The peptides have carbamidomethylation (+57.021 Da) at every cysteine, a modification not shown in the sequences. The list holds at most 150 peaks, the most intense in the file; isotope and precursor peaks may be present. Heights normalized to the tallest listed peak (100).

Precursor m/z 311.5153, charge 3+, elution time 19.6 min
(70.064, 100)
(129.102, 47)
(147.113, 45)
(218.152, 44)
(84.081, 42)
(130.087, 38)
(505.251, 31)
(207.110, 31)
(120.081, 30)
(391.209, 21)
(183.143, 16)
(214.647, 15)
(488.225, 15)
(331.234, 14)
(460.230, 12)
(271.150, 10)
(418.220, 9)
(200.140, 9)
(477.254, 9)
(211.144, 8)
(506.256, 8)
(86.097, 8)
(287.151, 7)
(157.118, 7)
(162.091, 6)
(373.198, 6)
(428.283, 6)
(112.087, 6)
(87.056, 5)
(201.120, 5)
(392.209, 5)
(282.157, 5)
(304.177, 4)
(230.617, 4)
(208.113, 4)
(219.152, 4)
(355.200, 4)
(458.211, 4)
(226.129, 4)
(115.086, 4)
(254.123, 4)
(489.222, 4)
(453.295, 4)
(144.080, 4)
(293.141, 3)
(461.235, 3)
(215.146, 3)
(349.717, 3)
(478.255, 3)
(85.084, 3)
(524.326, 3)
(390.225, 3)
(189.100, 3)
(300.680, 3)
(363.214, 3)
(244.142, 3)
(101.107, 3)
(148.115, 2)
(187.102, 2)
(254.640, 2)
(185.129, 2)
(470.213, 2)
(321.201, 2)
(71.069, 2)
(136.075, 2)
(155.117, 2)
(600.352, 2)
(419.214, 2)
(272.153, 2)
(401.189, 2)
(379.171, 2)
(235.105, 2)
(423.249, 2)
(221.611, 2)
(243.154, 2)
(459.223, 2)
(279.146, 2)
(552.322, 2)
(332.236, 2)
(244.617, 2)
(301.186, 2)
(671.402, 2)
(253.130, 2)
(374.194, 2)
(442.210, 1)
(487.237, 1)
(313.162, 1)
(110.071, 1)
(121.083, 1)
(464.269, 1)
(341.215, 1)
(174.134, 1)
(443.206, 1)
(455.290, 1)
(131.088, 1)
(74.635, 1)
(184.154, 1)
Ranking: {"SFRNPLAK": "high, 99%"}
Mods: none; Theoretical neutral mass: 931.5240 Da; Share of listed intensity explained: 80%; Backbone bonds with an ion: 7 of 7; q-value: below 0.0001; Protein match: Alpha-enolase (Eno1, P17182); Location: 427-434; Organism: Mus musculus
Peak identities:
70.064	Imm-P
84.081	Imm-K-NH3
85.084	Imm-K-NH3 M+1
86.097	Imm-L/I
87.056	Imm-N
101.107	Imm-K
112.087	Imm-R-NH3
120.081	Imm-F
121.083	Imm-F M+1
129.102	y1-H2O
130.087	y1-NH3
131.088	y1-NH3 M+1
147.113	y1
148.115	y1 M+1
185.129	int(LA)
187.102	b3-H2O 2+
200.140	y2-H2O
201.120	y2-NH3
207.110	a2
208.113	a2 M+1
211.144	int(PL)
214.647	y4 2+
215.146	y4 2+ M+1
218.152	y2
235.105	b2
244.617	b4-NH3 2+
253.130	b4 2+
271.150	int(RN)
272.153	int(RN) M+1
293.141	b5-NH3 2+
304.177	int(FR)
331.234	y3
332.236	y3 M+1
349.717	y6 2+
363.214	a3
373.198	b3-H2O
391.209	b3
392.209	b3 M+1
418.220	int(FRN)
423.249	y7 2+
428.283	y4
477.254	a4
478.255	a4 M+1
487.237	b4-H2O
488.225	b4-NH3
505.251	b4
506.256	b4 M+1

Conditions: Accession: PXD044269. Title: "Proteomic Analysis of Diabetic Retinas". Species: Mus musculus. Sample conditions: strain: C57BL/6J; material: retina; extract: global proteome (no glycan enrichment). enzyme=trypsin. These spectra were measured on LTQ Orbitrap Velos.